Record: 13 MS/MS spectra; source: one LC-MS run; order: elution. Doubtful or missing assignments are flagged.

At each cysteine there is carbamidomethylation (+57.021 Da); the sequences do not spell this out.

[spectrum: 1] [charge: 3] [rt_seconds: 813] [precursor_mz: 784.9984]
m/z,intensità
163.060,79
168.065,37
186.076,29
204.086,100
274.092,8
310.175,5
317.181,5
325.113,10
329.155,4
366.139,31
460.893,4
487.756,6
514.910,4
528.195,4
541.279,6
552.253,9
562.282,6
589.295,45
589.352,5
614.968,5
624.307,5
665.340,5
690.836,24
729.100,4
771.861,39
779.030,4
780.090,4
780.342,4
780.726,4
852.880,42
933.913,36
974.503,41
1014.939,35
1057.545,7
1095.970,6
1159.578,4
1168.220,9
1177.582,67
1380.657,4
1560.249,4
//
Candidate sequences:
#1 N(HexNAc2Hex6)QTHAIYK	0.90
Modifications: an N-glycan of composition HexNAc2Hex6 on N1; Monoisotopic mass: 2351.9738 Da; Matched intensity: 71%
Ions assigned: 310.175 y2; 552.253 b5; 665.340 b6; 168.065 HexNAc-2H2O oxonium; 186.076 HexNAc-H2O oxonium; 204.086 HexNAc oxonium; 366.139 HexHexNAc oxonium; 460.893 Y2+++; 487.756 Y0++; 514.910 Y3+++; 528.195 Hex2HexNAc oxonium; 589.295 Y1++; 690.836 Y2++; 771.861 Y3++; 852.880 Y4++; 933.913 Y5++; 974.503 Y0; 1177.582 Y1; 1380.657 Y2

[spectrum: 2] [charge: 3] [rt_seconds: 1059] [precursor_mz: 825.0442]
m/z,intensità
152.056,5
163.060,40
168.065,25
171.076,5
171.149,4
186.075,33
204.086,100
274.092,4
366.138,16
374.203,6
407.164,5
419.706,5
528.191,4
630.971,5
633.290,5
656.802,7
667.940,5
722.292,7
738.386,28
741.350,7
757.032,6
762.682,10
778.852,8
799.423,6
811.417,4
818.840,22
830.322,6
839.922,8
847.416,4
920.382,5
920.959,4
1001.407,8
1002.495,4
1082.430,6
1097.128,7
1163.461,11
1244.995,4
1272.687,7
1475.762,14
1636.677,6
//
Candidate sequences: not identified

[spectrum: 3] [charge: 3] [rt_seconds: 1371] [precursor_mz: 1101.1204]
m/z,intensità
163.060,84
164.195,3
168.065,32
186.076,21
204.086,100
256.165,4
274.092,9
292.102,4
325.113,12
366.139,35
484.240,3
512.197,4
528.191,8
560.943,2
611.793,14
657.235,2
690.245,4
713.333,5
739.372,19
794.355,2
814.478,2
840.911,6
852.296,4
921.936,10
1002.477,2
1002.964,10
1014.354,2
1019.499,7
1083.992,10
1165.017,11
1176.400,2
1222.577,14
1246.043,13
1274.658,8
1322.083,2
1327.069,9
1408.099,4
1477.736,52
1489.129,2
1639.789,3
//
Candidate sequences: no peptide assigned

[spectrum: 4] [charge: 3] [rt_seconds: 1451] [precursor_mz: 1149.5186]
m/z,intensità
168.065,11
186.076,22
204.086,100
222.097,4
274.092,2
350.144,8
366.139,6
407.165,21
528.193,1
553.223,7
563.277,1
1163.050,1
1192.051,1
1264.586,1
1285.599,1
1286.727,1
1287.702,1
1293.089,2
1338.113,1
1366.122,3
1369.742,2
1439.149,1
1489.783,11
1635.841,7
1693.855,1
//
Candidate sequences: unidentified

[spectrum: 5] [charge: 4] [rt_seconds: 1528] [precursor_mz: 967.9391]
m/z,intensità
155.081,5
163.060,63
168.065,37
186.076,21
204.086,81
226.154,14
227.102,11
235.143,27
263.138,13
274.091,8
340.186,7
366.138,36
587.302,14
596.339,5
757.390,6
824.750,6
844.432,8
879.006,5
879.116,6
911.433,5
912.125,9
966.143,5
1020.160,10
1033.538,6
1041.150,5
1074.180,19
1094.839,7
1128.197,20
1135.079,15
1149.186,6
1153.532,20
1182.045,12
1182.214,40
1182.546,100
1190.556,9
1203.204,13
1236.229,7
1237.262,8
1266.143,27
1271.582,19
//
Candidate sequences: no peptide assigned

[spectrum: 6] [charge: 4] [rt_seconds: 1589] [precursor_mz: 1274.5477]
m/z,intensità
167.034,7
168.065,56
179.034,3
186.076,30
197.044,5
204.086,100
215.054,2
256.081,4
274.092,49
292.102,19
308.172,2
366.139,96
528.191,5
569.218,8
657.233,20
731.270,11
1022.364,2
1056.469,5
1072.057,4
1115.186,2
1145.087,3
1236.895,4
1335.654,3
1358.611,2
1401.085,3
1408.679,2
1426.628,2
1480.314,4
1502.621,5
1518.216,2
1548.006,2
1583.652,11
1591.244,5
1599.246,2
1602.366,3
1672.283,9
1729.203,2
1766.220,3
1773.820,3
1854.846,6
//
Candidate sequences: unidentified

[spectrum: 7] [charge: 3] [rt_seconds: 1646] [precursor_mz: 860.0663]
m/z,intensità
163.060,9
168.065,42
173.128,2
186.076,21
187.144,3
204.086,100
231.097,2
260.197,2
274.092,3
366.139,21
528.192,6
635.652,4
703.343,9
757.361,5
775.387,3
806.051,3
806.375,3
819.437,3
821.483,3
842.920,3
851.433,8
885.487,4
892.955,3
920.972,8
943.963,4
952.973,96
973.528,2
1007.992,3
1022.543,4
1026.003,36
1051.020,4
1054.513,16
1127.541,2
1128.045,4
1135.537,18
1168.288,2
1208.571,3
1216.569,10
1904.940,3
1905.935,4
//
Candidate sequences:
#1 YN(HexNAc2Hex2Fuc1)TSTLHHDIM(ox)LLK	0.90
Modifications: an N-glycan of composition HexNAc2Hex2Fuc1 on N2 and oxidation on M11; Monoisotopic mass: 2577.1779 Da; Matched intensity: 87%
Ions assigned: 260.197 y2; 187.144 y3++; 885.487 y7; 1022.543 y8; 821.483 y7-CH4SO; 168.065 HexNAc-2H2O oxonium; 186.076 HexNAc-H2O oxonium; 204.086 HexNAc oxonium; 366.139 HexHexNAc oxonium; 528.192 Hex2HexNAc oxonium; 635.652 Y1+++; 703.343 Y2+++; 757.361 Y3+++; 851.433 Y0++; 952.973 Y1++; 1026.003 Y1+Fuc++; 1054.513 Y2++; 1127.541 Y2+Fuc++; 1135.537 Y3++; 1216.569 Y4++; 1904.940 Y1; 1128.045 Y2+Fuc++ isotope; 1905.935 Y1 isotope

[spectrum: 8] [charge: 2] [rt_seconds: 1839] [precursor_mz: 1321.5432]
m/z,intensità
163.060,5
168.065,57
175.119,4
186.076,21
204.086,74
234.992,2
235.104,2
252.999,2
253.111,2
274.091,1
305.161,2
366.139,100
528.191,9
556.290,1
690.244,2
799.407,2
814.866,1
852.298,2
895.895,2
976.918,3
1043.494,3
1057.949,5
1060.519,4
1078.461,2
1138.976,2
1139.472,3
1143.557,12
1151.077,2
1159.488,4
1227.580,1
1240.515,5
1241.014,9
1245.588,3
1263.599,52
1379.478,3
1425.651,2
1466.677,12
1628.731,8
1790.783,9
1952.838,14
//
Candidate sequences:
#1 FN(HexNAc3Hex6)GSVSFFR	0.90
Modifications: an N-glycan of composition HexNAc3Hex6 on N2; Monoisotopic mass: 2641.0688 Da; Matched intensity: 83%
Ions assigned: 175.119 y1; 556.290 y4; 799.407 y7; 305.161 y2-NH3; 168.065 HexNAc-2H2O oxonium; 186.076 HexNAc-H2O oxonium; 204.086 HexNAc oxonium; 366.139 HexHexNAc oxonium; 528.191 Hex2HexNAc oxonium; 814.866 Y3++; 895.895 Y4++; 976.918 Y5++; 1060.519 Y0; 1263.599 Y1; 1466.677 Y2; 1628.731 Y3; 1790.783 Y4; 1952.838 Y5

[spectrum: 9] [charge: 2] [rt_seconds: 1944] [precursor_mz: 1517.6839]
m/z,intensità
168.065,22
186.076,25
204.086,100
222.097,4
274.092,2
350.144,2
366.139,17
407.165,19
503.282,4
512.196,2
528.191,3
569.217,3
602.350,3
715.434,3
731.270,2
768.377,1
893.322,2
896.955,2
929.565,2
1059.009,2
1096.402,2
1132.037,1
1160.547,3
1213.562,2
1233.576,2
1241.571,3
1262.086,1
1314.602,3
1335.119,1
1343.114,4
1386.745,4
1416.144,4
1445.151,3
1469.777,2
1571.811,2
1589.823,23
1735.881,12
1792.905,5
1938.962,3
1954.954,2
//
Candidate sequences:
#1 EVN(HexNAc5Hex3Fuc1)DTLLVNELK	0.90
Modifications: an N-glycan of composition HexNAc5Hex3Fuc1 on N3; Monoisotopic mass: 3033.3535 Da; Matched intensity: 78%
Ions assigned: 503.282 y4; 602.350 y5; 715.434 y6; 929.565 y8; 768.377 b7-NH3; 168.065 HexNAc-2H2O oxonium; 186.076 HexNAc-H2O oxonium; 204.086 HexNAc oxonium; 366.139 HexHexNAc oxonium; 512.196 HexHexNAcFuc oxonium; 528.191 Hex2HexNAc oxonium; 896.955 Y2++; 1059.009 Y4++; 1386.745 Y0; 1589.823 Y1; 1735.881 Y1+Fuc; 1792.905 Y2; 1938.962 Y2+Fuc; 1954.954 Y3

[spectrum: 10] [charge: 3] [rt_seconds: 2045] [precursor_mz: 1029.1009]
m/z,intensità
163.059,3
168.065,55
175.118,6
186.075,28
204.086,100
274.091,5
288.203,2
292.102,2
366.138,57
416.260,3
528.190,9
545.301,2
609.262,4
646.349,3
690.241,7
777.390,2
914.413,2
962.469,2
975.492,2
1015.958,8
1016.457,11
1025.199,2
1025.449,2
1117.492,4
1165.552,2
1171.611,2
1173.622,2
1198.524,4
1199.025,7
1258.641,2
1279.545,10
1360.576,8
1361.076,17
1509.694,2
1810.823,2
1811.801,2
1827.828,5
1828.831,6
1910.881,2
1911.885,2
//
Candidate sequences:
#1 GTFTDCALANMTEQIR, glycosylated (about 1257 Da of glycan, composition uncertain)	0.90
Ions assigned: 175.118 y1; 288.203 y2; 416.260 y3; 545.301 y4; 646.349 y5; 777.390 y6; 962.469 y8; 168.065 HexNAc-2H2O oxonium; 186.075 HexNAc-H2O oxonium; 204.086 HexNAc oxonium; 366.138 HexHexNAc oxonium; 528.190 Hex2HexNAc oxonium; 914.413 Y0++; 1015.958 Y1++; 1117.492 Y2++; 1198.524 Y3++; 1279.545 Y4++; 1360.576 Y5++; 1827.828 Y0; 1016.457 Y1++ isotope; 1199.025 Y3++ isotope; 1361.076 Y5++ isotope; 1828.831 Y0 isotope

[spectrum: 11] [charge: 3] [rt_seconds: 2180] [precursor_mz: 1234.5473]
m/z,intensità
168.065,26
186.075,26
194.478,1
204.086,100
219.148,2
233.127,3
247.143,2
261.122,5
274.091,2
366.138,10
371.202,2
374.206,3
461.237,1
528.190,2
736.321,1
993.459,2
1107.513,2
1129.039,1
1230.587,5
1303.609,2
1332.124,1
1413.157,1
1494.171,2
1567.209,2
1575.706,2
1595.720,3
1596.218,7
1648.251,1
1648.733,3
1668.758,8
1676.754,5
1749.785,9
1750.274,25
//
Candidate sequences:
#1 VFPYISVMVNN(HexNAc4Hex3Fuc1)GSLSYDHSK	0.90
Modifications: an N-glycan of composition HexNAc4Hex3Fuc1 on N11; Monoisotopic mass: 3700.6224 Da; Matched intensity: 73%
Ions assigned: 371.202 y3; 736.321 y6; 993.459 y9; 247.143 b2; 219.148 a2; 168.065 HexNAc-2H2O oxonium; 186.075 HexNAc-H2O oxonium; 204.086 HexNAc oxonium; 366.138 HexHexNAc oxonium; 528.190 Hex2HexNAc oxonium; 1129.039 Y0++; 1230.587 Y1++; 1332.124 Y2++; 1413.157 Y3++; 1494.171 Y4++; 233.127 PY-CO internal; 261.122 PY internal; 374.206 PYI internal; 461.237 PYIS internal

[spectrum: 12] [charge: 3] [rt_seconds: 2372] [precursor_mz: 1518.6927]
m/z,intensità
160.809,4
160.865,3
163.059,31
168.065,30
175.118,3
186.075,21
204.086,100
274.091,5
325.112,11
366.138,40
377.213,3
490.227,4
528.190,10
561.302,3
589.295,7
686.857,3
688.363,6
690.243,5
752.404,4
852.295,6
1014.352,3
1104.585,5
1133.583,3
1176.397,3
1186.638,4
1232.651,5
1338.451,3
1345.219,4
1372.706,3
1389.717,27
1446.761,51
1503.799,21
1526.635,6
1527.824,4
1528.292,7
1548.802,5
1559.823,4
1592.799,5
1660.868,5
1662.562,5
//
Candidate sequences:
#1 VPTSGFVSLTSGVTGIPTSPVTNLTTR plus an N-glycan near 1865 Da; its composition is open	0.90
Ions assigned: 175.118 y1; 377.213 y3; 1186.638 y11; 589.295 b6; 688.363 b7; 1133.583 b12; 1232.651 b13; 1503.799 b16; 1372.706 b15-H2O; 561.302 a6; 168.065 HexNAc-2H2O oxonium; 186.075 HexNAc-H2O oxonium; 204.086 HexNAc oxonium; 366.138 HexHexNAc oxonium; 528.190 Hex2HexNAc oxonium; 1345.219 Y0++; 1446.761 Y1++; 490.227 PTSGF internal

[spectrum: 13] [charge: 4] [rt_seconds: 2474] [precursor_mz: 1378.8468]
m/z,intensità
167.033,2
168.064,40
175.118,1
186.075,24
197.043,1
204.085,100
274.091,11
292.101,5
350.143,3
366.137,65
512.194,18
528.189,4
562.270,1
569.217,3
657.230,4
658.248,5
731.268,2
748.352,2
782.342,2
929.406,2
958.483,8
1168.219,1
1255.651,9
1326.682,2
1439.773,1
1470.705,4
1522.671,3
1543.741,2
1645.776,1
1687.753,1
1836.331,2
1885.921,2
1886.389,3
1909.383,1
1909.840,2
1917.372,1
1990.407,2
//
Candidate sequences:
#1 NPNNDQVFPNGTLAPSIPIWGGSWR plus an N-glycan near 2774 Da; its composition is open, taking the precursor as the M+1 isotope peak	0.90
Ions assigned: 175.118 y1; 562.270 y5; 748.352 y6; 958.483 y8; 1255.651 y11; 1326.682 y12; 1439.773 y13; 782.342 b7; 929.406 b8; 168.064 HexNAc-2H2O oxonium; 186.075 HexNAc-H2O oxonium; 204.085 HexNAc oxonium; 274.091 NeuAc-H2O oxonium; 292.101 NeuAc oxonium; 366.137 HexHexNAc oxonium; 512.194 HexHexNAcFuc oxonium; 528.189 Hex2HexNAc oxonium; 657.230 HexHexNAcNeuAc oxonium; 1470.705 Y1++; 1543.741 Y1+Fuc++

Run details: The proteins were cleaved with trypsin. Fragmentation was carried out by HCD.